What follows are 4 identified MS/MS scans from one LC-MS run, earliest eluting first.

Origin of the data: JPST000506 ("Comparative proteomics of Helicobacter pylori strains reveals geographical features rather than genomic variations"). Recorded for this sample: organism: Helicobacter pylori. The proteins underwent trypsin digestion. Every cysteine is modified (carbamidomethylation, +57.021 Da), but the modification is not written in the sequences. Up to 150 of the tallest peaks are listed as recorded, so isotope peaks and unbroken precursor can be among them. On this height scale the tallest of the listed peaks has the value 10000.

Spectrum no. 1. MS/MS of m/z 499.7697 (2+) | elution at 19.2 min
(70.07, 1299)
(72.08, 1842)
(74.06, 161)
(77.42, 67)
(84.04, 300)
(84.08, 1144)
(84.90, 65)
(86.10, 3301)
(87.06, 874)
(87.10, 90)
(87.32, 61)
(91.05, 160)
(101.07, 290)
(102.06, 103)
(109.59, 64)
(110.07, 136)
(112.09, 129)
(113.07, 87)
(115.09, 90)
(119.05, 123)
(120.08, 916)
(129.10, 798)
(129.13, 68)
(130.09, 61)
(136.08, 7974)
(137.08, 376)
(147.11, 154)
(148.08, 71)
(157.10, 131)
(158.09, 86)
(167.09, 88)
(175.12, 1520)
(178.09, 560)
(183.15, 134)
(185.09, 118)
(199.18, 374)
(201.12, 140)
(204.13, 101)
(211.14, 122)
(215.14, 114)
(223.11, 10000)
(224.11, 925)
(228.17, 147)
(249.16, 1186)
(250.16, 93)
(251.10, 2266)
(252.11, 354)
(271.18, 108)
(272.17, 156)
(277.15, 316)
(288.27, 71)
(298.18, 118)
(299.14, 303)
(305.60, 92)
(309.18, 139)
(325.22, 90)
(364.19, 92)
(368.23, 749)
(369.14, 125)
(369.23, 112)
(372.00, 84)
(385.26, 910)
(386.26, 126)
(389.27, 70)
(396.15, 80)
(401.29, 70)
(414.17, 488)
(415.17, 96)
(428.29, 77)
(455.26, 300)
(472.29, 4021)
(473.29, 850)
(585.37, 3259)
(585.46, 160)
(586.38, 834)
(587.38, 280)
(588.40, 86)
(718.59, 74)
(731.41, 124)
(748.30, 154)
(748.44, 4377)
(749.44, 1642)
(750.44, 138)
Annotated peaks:
175.12: y1 +R
385.26: y3 +PL
472.29: y4 +S
585.37: y5 +I
748.44: y6 +Y
251.10: b2 +SY
414.17: b3 +Y
158.09: y1-NH3
271.18: y2-NH3
368.23: y3-NH3
455.26: y4-NH3
731.41: y6-NH3
396.15: b3-H2O
223.11: a2
157.10: internal SP-CO
183.15: internal PL-CO
185.09: internal SP
201.12: internal IS
211.14: internal PL
249.16: internal YI-CO
277.15: internal YI
298.18: internal ISP
70.07: immonium P
86.10: immonium L/I
112.09: immonium R-NH3
136.08: immonium Y
87.10: immonium L/I 13C
137.08: immonium Y 13C
224.11: a2 13C
250.16: internal YI-CO 13C
252.11: b2 13C
369.23: y3-NH3 13C
386.26: y3 13C
415.17: b3 13C
473.29: y4 13C
586.38: y5 13C
587.38: y5 13C2
749.44: y6 13C
750.44: y6 13C2
Putative peptide: SYYISPLR, very high
Theoretical neutral mass: 997.5233 Da; Precursor neutral mass: 997.525 Da; Residues whose order the peaks leave open: S1-Y2, P6-L7

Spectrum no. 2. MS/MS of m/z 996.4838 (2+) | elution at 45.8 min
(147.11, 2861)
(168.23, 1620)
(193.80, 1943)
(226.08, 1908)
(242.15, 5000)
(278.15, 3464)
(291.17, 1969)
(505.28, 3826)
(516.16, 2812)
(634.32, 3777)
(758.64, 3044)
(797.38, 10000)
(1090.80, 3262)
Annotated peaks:
147.11: y1 +K
278.15: y2 +M
505.28: y4 +NI
634.32: y5 +E
797.38: y6 +Y
242.15: b2 +IQ
Putative peptide: IQQNNNNQQLYENIMK, high
Theoretical neutral mass: 1990.9531 Da; Precursor neutral mass: 1990.953 Da; Residues whose order the peaks leave open: I1-Q2, Q3-L10, N13-I14

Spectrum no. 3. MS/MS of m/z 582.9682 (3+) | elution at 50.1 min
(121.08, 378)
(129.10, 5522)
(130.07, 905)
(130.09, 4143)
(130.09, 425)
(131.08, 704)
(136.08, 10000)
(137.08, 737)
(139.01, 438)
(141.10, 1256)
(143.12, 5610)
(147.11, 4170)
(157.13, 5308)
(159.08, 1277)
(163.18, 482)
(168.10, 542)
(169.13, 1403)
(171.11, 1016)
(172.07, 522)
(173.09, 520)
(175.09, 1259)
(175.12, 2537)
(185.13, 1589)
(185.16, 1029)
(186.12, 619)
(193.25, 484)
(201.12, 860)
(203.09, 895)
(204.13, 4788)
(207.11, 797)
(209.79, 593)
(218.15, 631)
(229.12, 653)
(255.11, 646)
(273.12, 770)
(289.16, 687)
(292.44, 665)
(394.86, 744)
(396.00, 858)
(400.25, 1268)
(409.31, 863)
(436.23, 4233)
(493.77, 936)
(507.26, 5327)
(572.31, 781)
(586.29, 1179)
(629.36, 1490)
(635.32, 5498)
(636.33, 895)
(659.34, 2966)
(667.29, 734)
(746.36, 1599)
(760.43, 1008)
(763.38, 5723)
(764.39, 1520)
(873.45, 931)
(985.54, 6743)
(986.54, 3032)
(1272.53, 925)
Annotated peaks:
175.12: y1 +R
289.16: y2 +N
436.23: y3 +F
507.26: y4 +A
635.32: y5 +Q
763.38: y6 +Q
185.13: b2 +AL
746.36: y6-NH3
157.13: a2
255.11: internal GNT-H2O
273.12: internal GNT
636.33: y5 13C
764.39: y6 13C
Putative peptide: ALGNTAATNGLQQAFNR, high
Theoretical neutral mass: 1745.8809 Da; Precursor neutral mass: 1745.883 Da; Residues whose order the peaks leave open: A1-L2, G3-L11

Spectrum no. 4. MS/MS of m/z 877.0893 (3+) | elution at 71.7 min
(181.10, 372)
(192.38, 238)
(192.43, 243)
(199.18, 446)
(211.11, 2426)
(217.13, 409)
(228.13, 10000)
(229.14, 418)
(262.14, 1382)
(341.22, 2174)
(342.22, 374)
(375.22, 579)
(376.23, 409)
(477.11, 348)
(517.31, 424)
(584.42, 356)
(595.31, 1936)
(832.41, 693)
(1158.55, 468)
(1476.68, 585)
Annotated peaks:
262.14: y2 +DK
375.22: y3 +L
595.31: y5 +GY
228.13: b2 +VQ
341.22: b3 +I
211.11: b2-NH3
229.14: b2 13C
342.22: b3 13C
Putative peptide: VQIIYDYGSNHSNNQSTIGYLDK, high
Theoretical neutral mass: 2628.2456 Da; Source protein: phospholipase D (F7218_01090, A0A7K1NYJ6); Precursor neutral mass: 2628.246 Da; Residues whose order the peaks leave open: V1-Q2, I4-I18, G19-Y20, D22-K23